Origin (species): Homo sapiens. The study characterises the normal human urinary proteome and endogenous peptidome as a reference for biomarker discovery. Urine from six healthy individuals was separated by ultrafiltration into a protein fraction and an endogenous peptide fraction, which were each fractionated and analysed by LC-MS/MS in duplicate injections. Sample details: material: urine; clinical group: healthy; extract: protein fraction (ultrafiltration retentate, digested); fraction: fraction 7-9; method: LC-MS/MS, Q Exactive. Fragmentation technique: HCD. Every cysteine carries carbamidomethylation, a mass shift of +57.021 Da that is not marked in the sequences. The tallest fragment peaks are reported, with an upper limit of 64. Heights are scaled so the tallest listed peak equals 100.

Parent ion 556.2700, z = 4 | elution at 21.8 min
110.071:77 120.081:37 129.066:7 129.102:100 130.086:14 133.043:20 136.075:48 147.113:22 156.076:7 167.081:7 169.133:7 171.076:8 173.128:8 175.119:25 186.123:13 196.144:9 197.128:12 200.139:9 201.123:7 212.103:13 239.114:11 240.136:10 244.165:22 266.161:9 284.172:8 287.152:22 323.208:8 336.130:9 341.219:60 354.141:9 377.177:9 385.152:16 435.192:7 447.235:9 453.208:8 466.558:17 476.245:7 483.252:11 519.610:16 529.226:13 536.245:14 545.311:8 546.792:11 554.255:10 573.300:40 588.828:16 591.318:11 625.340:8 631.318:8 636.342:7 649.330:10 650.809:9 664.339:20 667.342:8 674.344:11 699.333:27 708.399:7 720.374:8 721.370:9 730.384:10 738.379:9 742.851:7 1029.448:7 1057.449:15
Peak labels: 147.113 = y1, 244.165 = y2, 341.219 = y3, 625.340 = y5, 650.809 = y10^2+, 699.333 = y11^2+, 466.558 = y11^3+, 742.851 = y12^2+, 354.141 = b3, 453.208 = b4, 554.255 = b5, 667.342 = b6, 738.379 = b7, 129.102 = y1-H2O, 130.086 = y1-NH3, 323.208 = y3-H2O, 336.130 = b3-H2O, 536.245 = b5-H2O, 649.330 = b6-H2O, 110.071 = immonium H, 120.081 = immonium F, 133.043 = immonium C(cam)
Match: ESHVTLASPEETRCHFPPK, 99%
Formula: C96H148N28O31S; Intensity explained: 49%; Taxon: Homo sapiens; Precursor neutral mass: 2221.051 Da; Stretches of unproven order: E1-H3, E10-C14, H15-F16